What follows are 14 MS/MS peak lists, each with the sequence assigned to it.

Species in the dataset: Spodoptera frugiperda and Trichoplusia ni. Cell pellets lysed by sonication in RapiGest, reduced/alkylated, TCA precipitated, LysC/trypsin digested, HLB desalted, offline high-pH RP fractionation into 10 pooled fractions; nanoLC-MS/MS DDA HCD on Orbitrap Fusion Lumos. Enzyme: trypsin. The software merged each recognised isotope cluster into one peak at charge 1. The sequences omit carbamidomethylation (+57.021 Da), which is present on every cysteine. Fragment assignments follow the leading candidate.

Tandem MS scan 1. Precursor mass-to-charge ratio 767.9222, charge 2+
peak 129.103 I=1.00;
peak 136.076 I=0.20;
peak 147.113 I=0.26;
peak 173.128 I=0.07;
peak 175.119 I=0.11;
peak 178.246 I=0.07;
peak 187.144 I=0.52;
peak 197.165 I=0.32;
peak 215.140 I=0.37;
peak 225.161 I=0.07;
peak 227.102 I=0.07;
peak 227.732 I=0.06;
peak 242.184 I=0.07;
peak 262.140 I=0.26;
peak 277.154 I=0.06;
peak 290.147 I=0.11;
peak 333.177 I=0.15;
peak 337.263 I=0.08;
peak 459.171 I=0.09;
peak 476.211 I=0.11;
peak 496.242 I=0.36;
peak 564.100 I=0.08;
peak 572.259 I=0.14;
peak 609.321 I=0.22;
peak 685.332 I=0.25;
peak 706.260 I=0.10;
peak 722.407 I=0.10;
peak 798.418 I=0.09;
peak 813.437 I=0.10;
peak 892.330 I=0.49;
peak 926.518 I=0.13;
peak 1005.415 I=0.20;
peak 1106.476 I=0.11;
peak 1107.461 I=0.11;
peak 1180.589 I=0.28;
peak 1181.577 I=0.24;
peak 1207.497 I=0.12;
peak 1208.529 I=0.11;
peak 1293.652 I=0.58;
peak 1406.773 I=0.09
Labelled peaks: y1 = 147.113 | y2 = 262.140 | y3 = 333.177 | y4 = 496.242 | y5 = 609.321 | y6 = 722.407 | y10 = 1180.589 | y11 = 1293.652 | b2 = 242.184 | b7 = 813.437 | b8 = 926.518 | y1-H2O = 129.103 | b2-NH3 = 225.161 | b3-H2O = 337.263 | int(DEDV) = 459.171 | imm(Y) = 136.076
Possible sequences:
1. KIIDEDVLLYADK | firm
Mass error: +0.5 ppm
Intensity explained: 50%
Bonds covered: 8 of 12
Taxon: Trichoplusia ni
Order not shown by the fragments: K1-I2, D4-V7

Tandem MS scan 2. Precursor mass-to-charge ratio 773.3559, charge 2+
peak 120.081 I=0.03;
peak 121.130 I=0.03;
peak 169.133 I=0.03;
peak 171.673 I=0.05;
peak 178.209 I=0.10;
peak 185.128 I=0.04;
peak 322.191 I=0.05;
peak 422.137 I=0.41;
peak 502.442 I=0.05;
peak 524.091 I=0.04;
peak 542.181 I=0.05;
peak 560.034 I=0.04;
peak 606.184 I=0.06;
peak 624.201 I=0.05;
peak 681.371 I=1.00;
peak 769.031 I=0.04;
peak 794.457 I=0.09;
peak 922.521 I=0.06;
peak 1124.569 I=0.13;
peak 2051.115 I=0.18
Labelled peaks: y2 = 322.191 | y5 = 681.371 | y6 = 794.457 | y7 = 922.521 | y9 = 1124.569 | b3 = 422.137 | b5 = 624.201 | b5-H2O = 606.184 | imm(F) = 120.081
Possible sequences:
1. [Gln->pyro-Glu]-QYM[Oxidation]SDQIPYVFR | good
Mass error: +0.2 ppm
Intensity explained: 75%
Bonds covered: 5 of 11
Taxon: Trichoplusia ni
Order not shown by the fragments: Q1-M3, S4-D5, P8-V10, F11-R12

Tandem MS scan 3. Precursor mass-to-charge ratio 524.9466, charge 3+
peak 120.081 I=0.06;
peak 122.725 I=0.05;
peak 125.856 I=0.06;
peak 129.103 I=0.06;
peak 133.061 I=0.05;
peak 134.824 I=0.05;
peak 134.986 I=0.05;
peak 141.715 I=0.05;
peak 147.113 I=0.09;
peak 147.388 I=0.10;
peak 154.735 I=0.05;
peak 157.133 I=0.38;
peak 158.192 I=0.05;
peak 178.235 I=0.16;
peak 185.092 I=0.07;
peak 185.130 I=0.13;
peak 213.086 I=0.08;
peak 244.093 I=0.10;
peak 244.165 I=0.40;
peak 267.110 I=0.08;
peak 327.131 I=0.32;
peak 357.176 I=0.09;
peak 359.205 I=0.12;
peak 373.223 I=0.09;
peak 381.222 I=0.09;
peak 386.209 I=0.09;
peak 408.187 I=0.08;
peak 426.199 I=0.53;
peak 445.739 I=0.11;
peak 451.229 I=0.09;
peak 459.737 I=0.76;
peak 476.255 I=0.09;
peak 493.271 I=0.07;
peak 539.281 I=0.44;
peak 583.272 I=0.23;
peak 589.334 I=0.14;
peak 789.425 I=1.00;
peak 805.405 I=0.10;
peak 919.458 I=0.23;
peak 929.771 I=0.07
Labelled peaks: y1 = 147.113 | y2 = 244.165 | y4 = 476.255 | y5 = 589.334 | y7 = 805.405 | y8 = 919.458 | b2 = 185.130 | y1-H2O = 129.103 | y8-H2O++ = 451.229 | a2 = 157.133 | int(LDQ) = 357.176
Possible sequences:
1. ALDQILNSEITMPK | firm
Mass error: -3.1 ppm
Intensity explained: 26%
Bonds covered: 7 of 13
Taxon: Trichoplusia ni
Order not shown by the fragments: A1-L2, D3-L6, S8-E9, T11-M12

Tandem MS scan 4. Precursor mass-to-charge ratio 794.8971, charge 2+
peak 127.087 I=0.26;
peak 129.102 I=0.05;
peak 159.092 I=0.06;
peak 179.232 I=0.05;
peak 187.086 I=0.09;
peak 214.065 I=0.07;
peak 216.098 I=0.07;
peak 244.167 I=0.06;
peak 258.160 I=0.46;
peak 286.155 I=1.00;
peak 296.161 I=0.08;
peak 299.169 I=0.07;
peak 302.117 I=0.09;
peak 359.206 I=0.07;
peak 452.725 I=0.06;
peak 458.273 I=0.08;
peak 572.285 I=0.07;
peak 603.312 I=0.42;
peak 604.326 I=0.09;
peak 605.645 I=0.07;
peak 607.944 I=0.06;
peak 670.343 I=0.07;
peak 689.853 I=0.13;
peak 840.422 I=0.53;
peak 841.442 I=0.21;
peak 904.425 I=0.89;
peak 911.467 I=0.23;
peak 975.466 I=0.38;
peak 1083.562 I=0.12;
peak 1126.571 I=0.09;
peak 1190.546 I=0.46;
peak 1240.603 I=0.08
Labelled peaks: y5 = 603.312 | y8 = 904.425 | y8++ = 452.725 | y9 = 975.466 | y11 = 1190.546 | b2 = 286.155 | y1-H2O = 129.102 | y8-CH4SO = 840.422 | y9-CH4SO = 911.467 | a2 = 258.160 | int(SQ) = 216.098 | int(PGM[Oxidation]) = 302.117 | imm(W) = 159.092
Possible sequences:
1. VWISQAPGM[Oxidation]PMVEK | good
Mass error: +0.5 ppm
Intensity explained: 72%
Bonds covered: 5 of 13
Order not shown by the fragments: V1-W2, S4-Q5, P7-M9, P10-K14

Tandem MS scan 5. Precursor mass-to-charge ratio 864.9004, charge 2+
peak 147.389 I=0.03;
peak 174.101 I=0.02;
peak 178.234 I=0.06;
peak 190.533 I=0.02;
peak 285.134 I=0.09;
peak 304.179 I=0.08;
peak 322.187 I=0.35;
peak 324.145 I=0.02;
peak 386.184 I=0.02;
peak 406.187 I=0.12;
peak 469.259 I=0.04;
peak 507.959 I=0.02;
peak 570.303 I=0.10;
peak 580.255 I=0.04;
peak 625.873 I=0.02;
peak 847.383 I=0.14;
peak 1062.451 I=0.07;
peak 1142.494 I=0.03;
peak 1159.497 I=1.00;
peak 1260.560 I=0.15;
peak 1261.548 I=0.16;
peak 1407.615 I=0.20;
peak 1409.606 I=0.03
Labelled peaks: y3 = 406.187 | y10 = 1062.451 | y11 = 1159.497 | y11++ = 580.255 | y12 = 1260.560 | y13 = 1407.615 | b3 = 322.187 | b4 = 469.259 | b5 = 570.303 | b3-H2O = 304.179 | int(HF) = 285.134 | int(HFT) = 386.184
Possible sequences:
1. ALHFTPPAACAADACR | good
Mass error: -0.5 ppm
Intensity explained: 81%
Bonds covered: 5 of 15
Taxon: Trichoplusia ni
Order not shown by the fragments: A1-H3, P7-D13, A14-R16

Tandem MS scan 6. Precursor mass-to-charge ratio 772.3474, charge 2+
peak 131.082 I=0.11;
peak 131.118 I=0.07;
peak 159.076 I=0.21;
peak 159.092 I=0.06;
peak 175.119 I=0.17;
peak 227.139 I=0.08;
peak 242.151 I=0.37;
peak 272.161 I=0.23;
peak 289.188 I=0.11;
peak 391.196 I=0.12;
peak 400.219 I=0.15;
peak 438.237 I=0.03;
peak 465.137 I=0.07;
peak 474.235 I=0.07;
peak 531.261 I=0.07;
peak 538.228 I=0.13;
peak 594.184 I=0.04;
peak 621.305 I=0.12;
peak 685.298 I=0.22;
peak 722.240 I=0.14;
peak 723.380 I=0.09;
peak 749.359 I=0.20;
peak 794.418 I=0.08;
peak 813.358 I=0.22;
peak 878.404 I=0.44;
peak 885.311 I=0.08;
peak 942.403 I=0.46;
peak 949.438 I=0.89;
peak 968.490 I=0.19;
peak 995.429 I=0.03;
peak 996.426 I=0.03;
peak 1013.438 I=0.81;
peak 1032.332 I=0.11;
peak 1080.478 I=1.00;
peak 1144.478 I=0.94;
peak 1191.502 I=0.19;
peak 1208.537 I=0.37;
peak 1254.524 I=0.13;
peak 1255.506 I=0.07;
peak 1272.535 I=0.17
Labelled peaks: y1 = 175.119 | y3 = 391.196 | y4 = 538.228 | y5 = 685.298 | y6 = 813.358 | y7 = 942.403 | y8 = 1013.438 | y9 = 1144.478 | y10 = 1272.535 | b2 = 159.076 | b3 = 272.161 | b4 = 400.219 | b5 = 531.261 | y4-CH4SO = 474.235 | y6-CH4SO = 749.359 | y7-CH4SO = 878.404 | y8-CH4SO = 949.438 | y8-H2O = 995.429 | y9-CH4SO = 1080.478 | y10-CH4SO = 1208.537 | y10-H2O = 1254.524 | y10-NH3 = 1255.506 | a2 = 131.082 | int(LQ) = 242.151 | y8-H2O isotope = 996.426
Possible sequences:
1. SALQMAEQFM[Oxidation]SER | firm
Mass error: -0.3 ppm
Intensity explained: 84%
Bonds covered: 10 of 12
Taxon: Trichoplusia ni
Order not shown by the fragments: S1-A2, S11-E12

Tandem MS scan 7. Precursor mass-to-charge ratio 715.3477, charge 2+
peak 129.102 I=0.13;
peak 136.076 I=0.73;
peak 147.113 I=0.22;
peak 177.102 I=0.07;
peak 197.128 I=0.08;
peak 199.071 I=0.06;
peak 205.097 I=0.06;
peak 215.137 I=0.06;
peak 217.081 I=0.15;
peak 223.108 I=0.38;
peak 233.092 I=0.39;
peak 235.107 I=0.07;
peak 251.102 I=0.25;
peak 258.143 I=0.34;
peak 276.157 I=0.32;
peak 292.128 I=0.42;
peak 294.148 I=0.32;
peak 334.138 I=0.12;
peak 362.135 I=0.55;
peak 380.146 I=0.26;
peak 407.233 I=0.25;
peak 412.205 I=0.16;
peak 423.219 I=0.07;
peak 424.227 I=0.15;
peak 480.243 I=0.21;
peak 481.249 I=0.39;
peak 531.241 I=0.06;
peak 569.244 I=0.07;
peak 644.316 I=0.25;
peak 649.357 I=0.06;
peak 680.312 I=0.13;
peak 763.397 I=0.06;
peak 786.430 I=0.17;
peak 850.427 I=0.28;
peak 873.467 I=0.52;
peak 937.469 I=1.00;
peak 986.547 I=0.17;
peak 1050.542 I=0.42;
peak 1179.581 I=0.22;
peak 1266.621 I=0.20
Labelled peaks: y1 = 147.113 | y2 = 294.148 | y3 = 407.233 | y5 = 649.357 | y6 = 763.397 | y7 = 850.427 | y8 = 937.469 | y9 = 1050.542 | y10 = 1179.581 | y11 = 1266.621 | b2 = 251.102 | b3 = 380.146 | y1-H2O = 129.102 | y7-CH4SO = 786.430 | y8-CH4SO = 873.467 | y9-CH4SO = 986.547 | b2-H2O = 233.092 | b3-H2O = 362.135 | a2 = 223.108 | int(SE-H2O) = 199.071 | int(SE) = 217.081 | imm(Y) = 136.076
Possible sequences:
1. YSELSSNELLM[Oxidation]K | firm
Mass error: +0.1 ppm
Intensity explained: 69%
Bonds covered: 10 of 11
Taxon: Trichoplusia ni
Order not shown by the fragments: E8-L9

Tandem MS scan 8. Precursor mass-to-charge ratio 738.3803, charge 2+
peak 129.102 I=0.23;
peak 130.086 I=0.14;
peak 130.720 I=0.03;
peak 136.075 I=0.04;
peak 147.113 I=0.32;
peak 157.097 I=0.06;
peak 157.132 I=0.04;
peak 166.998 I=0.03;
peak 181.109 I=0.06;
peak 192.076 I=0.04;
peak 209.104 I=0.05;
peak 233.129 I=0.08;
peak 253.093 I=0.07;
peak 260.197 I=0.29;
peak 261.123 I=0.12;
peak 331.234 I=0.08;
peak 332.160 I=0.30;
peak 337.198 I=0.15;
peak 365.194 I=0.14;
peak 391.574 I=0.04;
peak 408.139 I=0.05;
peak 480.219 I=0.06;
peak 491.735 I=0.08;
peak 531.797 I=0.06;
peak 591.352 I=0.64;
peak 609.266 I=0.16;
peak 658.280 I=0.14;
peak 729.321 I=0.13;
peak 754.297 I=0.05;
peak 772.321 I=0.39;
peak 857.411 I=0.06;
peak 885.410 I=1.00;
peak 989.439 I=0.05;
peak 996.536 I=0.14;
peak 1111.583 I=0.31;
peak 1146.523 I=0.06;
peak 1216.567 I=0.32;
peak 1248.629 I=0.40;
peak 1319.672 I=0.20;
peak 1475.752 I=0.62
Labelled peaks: y1 = 147.113 | y2 = 260.197 | y3 = 331.234 | y5 = 591.352 | y8 = 996.536 | y9 = 1111.583 | y10 = 1248.629 | y11 = 1319.672 | b2 = 157.097 | b4 = 365.194 | b5 = 480.219 | b6 = 609.266 | b7 = 772.321 | b8 = 885.410 | b9++ = 491.735 | b11 = 1216.567 | y1-NH3 = 130.086 | a2 = 129.102 | a4 = 337.198 | a8 = 857.411 | precursor = 1475.752 | int(AH-CO) = 181.109 | int(AH) = 209.104 | int(PY-CO) = 233.129 | int(HD) = 253.093 | int(PY) = 261.123 | int(PYA) = 332.160 | int(DEY) = 408.139 | imm(Y) = 136.075
Possible sequences:
1. GVAHDEYIPYAIK | firm
Mass error: +0.3 ppm
Intensity explained: 91%
Bonds covered: 11 of 12
Taxon: Trichoplusia ni
Order not shown by the fragments: G1-V2

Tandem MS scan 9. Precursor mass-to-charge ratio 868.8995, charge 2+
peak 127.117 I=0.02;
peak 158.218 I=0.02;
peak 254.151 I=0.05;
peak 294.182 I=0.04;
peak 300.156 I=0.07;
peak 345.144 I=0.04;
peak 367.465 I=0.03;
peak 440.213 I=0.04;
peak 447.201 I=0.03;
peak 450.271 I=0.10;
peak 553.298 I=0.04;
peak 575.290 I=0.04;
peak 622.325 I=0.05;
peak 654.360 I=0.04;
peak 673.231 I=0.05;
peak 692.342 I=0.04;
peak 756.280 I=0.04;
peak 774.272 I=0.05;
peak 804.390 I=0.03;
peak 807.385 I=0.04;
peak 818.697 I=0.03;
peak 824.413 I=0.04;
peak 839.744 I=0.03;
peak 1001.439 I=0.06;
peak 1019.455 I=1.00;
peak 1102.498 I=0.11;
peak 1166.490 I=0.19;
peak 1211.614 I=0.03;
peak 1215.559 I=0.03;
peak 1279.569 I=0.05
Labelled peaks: y6 = 692.342 | y7 = 807.385 | y9 = 1019.455 | y10 = 1166.490 | y11 = 1279.569 | y9-H2O = 1001.439 | y10-CH4SO = 1102.498 | b3-H2O = 254.151 | b5-H2O = 440.213 | b6-H2O = 553.298 | int(LDA) = 300.156 | int(PDDSEE) = 673.231
Possible sequences:
1. GTLDALM[Oxidation]PDDSEETVK | good
Mass error: +1.3 ppm
Intensity explained: 71%
Bonds covered: 5 of 15
Order not shown by the fragments: G1-A5, P8-D9, S11-K16

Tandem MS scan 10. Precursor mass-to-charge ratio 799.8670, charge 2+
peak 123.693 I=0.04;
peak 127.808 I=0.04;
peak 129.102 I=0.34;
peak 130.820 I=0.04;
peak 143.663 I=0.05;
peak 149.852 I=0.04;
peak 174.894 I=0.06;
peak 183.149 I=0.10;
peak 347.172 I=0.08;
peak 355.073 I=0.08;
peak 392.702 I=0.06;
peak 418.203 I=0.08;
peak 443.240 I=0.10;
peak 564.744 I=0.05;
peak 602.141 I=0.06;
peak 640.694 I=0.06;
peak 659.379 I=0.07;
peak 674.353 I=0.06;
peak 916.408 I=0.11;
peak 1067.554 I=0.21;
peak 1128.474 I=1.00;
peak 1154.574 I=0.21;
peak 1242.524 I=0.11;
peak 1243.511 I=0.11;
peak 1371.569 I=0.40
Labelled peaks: y7 = 916.408 | y9 = 1128.474 | y9++ = 564.744 | y10 = 1242.524 | y11 = 1371.569
Possible sequences:
1. KVENPDDFSNMFR | good
Mass error: -0.0 ppm
Intensity explained: 47%
Bonds covered: 4 of 12
Order not shown by the fragments: K1-V2, P5-D6, D7-R13

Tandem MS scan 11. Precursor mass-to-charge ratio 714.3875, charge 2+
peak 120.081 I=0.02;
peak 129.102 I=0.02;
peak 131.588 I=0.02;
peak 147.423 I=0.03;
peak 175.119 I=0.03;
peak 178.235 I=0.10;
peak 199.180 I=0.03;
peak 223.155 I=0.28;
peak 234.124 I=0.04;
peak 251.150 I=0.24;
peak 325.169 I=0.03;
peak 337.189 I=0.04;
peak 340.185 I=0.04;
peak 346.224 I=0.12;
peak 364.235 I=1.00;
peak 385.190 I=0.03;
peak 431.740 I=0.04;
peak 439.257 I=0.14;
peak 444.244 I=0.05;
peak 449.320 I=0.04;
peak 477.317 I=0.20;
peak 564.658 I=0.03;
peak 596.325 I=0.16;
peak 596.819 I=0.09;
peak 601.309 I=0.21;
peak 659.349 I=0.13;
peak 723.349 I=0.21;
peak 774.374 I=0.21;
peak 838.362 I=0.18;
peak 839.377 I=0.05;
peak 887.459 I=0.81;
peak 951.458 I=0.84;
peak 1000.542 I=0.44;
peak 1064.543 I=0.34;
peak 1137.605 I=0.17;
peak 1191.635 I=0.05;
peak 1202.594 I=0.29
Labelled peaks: y1 = 175.119 | y7 = 723.349 | y8 = 838.362 | y9 = 951.458 | y10 = 1064.543 | y11++ = 601.309 | b3 = 364.235 | b4 = 477.317 | y7-CH4SO = 659.349 | y8-CH4SO = 774.374 | y9-CH4SO = 887.459 | y10-CH4SO = 1000.542 | y11-CH4SO = 1137.605 | b3-H2O = 346.224 | a2 = 199.180 | int(LH-CO) = 223.155 | int(LH) = 251.150
Possible sequences:
1. LLHIIDSGIGM[Oxidation]SR | firm
Mass error: +0.1 ppm
Intensity explained: 81%
Bonds covered: 6 of 12
Taxon: Trichoplusia ni
Order not shown by the fragments: S7-S12

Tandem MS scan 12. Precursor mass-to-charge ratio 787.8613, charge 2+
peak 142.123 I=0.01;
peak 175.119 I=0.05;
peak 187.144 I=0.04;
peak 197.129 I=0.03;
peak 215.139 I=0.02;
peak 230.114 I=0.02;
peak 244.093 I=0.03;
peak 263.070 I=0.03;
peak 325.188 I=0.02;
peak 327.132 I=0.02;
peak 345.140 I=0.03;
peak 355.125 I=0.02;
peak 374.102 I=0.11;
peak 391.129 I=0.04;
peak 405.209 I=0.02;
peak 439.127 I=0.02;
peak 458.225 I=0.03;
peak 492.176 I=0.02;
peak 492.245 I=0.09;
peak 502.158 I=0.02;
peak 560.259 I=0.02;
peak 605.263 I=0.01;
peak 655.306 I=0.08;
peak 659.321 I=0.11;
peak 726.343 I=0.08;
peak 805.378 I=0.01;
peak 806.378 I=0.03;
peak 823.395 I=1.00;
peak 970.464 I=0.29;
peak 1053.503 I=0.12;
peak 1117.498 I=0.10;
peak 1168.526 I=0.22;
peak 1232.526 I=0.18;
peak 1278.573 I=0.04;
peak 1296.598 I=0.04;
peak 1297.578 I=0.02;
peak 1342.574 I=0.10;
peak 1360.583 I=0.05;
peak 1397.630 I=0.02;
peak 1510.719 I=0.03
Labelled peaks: y1 = 175.119 | y3 = 405.209 | y4 = 492.245 | y5 = 655.306 | y6 = 726.343 | y7 = 823.395 | y8 = 970.464 | y9 = 1117.498 | y10 = 1232.526 | y11 = 1360.583 | b2 = 215.139 | b4 = 458.225 | b5 = 605.263 | y7-H2O = 805.378 | y9-CH4SO = 1053.503 | y10-CH4SO = 1168.526 | y11-H2O = 1342.574 | y12-CH4SO = 1397.630 | b2-H2O = 197.129 | b3-H2O = 325.188 | a2 = 187.144 | int(TQ) = 230.114 | int(QD) = 244.093 | int(DM[Oxidation]) = 263.070 | int(TQD-H2O) = 327.132 | int(TQD) = 345.140 | int(QDM[Oxidation]) = 391.129 | int(TQDM[Oxidation]) = 492.176
Possible sequences:
1. LTQDM[Oxidation]FPAYSTER | firm
Mass error: -0.1 ppm
Intensity explained: 86%
Bonds covered: 10 of 12
Taxon: Trichoplusia ni
Order not shown by the fragments: L1-T2, T11-E12

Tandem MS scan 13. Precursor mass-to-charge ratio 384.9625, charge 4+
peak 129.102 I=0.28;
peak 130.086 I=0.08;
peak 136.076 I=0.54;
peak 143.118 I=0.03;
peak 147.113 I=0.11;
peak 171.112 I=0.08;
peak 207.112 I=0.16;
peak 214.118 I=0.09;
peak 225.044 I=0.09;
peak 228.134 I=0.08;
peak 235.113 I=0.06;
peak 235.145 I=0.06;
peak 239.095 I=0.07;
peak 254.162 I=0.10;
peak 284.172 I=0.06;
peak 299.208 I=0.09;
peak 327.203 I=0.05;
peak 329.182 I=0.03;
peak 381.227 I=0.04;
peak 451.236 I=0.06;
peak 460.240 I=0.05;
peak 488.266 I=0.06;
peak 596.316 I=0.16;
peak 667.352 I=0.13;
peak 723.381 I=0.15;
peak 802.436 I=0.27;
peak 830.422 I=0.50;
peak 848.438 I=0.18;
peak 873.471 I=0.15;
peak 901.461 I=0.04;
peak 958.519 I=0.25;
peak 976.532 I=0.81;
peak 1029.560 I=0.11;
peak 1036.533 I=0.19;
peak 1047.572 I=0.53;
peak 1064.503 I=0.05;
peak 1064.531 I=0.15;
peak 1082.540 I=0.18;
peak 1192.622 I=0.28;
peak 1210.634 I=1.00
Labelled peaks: y1 = 147.113 | y2 = 284.172 | y3 = 381.227 | y7 = 723.381 | y9 = 976.532 | y10 = 1047.572 | y11 = 1210.634 | b2 = 171.112 | b3 = 228.134 | b4 = 327.203 | y1-H2O = 129.102 | y1-NH3 = 130.086 | y9-H2O = 958.519 | y10-H2O = 1029.560 | y11-H2O = 1192.622 | a2 = 143.118 | a4 = 299.208 | int(GGV) = 214.118 | int(PR) = 254.162 | int(PRPSTG) = 596.316 | imm(Y) = 136.076
Possible sequences:
1. LGGVYAPRPSTGPHK | firm
Mass error: +0.0 ppm
Intensity explained: 67%
Bonds covered: 9 of 14
Order not shown by the fragments: L1-G2, P7-R8, P9-G12

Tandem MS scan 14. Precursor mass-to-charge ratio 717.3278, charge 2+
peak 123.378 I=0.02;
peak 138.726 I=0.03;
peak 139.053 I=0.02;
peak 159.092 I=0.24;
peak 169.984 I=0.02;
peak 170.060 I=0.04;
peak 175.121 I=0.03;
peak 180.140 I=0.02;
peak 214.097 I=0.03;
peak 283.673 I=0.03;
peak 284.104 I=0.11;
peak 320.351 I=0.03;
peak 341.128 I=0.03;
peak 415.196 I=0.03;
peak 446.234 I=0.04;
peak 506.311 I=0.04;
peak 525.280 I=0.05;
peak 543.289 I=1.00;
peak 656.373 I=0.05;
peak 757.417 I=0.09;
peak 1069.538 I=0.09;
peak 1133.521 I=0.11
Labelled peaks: y5 = 446.234 | y6 = 543.289 | y7 = 656.373 | y8 = 757.417 | y12 = 1133.521 | b2-NH3 = 284.104 | imm(W) = 159.092
Possible sequences:
1. WNGGDM[Oxidation]TLPGGGQK | good
Mass error: +0.4 ppm
Intensity explained: 76%
Bonds covered: 5 of 13
Taxon: Trichoplusia ni
Order not shown by the fragments: W1-N2, G3-M6, G10-K14